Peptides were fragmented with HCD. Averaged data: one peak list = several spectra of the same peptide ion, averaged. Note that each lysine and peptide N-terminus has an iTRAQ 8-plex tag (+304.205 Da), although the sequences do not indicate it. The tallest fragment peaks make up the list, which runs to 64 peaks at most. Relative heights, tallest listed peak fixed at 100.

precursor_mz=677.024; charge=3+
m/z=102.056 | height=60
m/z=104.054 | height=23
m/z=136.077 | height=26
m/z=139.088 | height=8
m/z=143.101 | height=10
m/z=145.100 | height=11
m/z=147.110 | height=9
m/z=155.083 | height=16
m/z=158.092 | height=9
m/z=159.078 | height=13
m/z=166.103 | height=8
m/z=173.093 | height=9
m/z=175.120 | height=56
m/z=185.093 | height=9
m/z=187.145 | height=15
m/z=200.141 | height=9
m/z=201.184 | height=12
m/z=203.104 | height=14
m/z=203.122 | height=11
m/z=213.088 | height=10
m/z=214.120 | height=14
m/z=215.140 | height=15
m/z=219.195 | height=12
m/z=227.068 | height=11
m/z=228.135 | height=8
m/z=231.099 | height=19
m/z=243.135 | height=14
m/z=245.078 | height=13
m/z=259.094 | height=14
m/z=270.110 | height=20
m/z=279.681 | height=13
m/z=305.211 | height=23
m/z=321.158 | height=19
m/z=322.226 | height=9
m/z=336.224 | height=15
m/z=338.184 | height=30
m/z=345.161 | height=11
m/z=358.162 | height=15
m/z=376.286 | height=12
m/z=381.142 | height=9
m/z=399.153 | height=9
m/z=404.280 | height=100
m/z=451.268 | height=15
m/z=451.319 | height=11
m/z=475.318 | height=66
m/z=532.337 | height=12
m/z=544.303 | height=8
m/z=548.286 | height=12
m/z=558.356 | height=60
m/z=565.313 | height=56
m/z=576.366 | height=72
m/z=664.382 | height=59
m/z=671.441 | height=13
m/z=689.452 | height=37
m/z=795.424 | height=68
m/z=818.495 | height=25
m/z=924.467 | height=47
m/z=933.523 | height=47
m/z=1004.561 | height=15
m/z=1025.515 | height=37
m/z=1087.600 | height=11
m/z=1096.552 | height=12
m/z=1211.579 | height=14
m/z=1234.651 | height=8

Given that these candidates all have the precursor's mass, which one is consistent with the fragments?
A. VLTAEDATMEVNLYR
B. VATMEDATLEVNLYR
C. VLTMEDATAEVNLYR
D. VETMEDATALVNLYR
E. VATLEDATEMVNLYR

Option: E; peptide: VATLEDATEMVNLYR. Counting the matched b and y ions gives 14 for A, 8 for B, 6 for C, 6 for D and 18 for E.

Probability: 99%
Labelled peaks: y1 (175.120), y2 (338.184), y3 (451.268), y4 (565.313), y5 (664.382), y6 (795.424), y7 (924.467), y8 (1025.515), y9 (1096.552), y10 (1211.579), b1 (404.280), b2 (475.318), b3 (576.366), b4 (689.452), b5 (818.495), b6 (933.523), b7 (1004.561), b9 (1234.651), y1-NH3 (158.092), y2-NH3 (321.158), y4-NH3 (548.286), b3-H2O (558.356), b4-H2O (671.441), b8-H2O (1087.600), a1 (376.286), internal AT-CO (145.100), internal AT-H2O (155.083), internal AT (173.093), internal TL-CO (187.145), internal NL-CO (200.141), internal TE-CO (203.104), internal TE-H2O (213.088), internal VN (214.120), internal TL (215.140), internal ED-H2O (227.068), internal NL (228.135), internal TE (231.099), internal LE (243.135), internal ED (245.078), internal MVN (345.161), internal LED (358.162), E immonium (102.056), M immonium (104.054), Y immonium (136.077), tag ion (305.211)